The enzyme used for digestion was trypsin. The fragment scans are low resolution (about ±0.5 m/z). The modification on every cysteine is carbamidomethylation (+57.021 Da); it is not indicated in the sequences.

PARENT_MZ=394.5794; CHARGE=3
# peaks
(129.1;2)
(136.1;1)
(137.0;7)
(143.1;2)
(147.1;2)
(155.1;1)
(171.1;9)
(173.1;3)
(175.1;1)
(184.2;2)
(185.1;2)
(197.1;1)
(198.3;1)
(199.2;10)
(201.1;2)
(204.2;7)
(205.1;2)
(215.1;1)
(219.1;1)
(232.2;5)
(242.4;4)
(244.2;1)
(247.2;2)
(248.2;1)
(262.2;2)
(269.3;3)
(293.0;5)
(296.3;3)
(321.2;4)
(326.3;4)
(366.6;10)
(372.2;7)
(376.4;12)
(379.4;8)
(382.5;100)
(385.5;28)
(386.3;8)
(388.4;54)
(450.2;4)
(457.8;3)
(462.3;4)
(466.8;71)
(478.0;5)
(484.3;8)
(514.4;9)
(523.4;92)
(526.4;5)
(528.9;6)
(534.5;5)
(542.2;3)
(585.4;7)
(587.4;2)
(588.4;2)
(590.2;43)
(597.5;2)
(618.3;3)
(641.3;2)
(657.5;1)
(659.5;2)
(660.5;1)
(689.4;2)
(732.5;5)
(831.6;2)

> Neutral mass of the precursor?
Subtract 1.00728 from the m/z and multiply the result by 3: 1180.716 Da.

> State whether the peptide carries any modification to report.
Reportable modification: yes; a heavy SILAC label on K1, a heavy SILAC label on K8 and a heavy SILAC label on R9.

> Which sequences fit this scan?
K(+8)ITVFTYK(+8)R(+10) (secure, 99%)

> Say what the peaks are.
y8++ = 523.4, y7++ = 466.8, p-H2O+++ = 388.4, y5++ = 366.6, y8-H2O++ = 514.4, y3 = 484.3, y4 = 585.4, b2-H2O = 232.2, y5 = 732.5, b4 = 450.2, y2 = 321.2, y1 = 185.1

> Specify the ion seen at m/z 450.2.
The peak at m/z 450.2 is assigned to b4, which represents the first 4 residues (KITV), charge 1+.

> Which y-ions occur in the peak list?
y1, y2, y3, y4, y5, y7 and y8.